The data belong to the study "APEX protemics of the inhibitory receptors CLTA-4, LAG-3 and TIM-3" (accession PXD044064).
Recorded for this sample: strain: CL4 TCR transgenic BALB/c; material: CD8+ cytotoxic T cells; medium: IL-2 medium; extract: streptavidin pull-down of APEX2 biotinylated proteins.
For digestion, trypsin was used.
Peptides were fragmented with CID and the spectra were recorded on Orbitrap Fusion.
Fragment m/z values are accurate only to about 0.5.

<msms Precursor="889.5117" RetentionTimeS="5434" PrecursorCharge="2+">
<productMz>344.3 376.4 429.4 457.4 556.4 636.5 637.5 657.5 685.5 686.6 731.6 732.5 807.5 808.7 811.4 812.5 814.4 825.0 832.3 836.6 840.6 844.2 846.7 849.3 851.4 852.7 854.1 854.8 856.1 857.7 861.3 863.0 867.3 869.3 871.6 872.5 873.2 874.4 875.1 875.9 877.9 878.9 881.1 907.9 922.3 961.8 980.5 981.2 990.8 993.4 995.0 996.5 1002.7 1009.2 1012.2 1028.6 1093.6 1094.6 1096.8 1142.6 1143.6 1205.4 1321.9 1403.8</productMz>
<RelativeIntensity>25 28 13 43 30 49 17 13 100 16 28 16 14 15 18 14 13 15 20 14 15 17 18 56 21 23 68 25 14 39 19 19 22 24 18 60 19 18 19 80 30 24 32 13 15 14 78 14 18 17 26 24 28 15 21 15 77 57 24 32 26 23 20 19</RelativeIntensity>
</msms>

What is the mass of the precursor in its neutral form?
First m/z − 1.00728, then × 2: 1777.009 Da.

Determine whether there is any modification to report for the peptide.
Yes, the peptide bears a TMT 6/10/11-plex tag on the N-terminus and a TMT 6/10/11-plex tag on K12.

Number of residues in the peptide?
The peptide is 12 residues long.

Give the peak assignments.
344.3 [b1], 376.4 [y1], 429.4 [a2], 457.4 [b2], 556.4 [b3], 636.5 [y3], 637.5 [y3 isotope], 657.5 [a4], 685.5 [b4], 686.6 [b4 isotope], 1093.6 [y8], 1094.6 [y8 isotope], 1142.6 [b9], 1143.6 [b9 isotope], 1321.9 [y10]

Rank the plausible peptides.
[+229.1629]-NIVEPTSGDLFK[+229.1629]
Probability: 99%

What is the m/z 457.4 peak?
The m/z 457.4 peak is b2, meaning the first 2 residues (NI), charge 1+.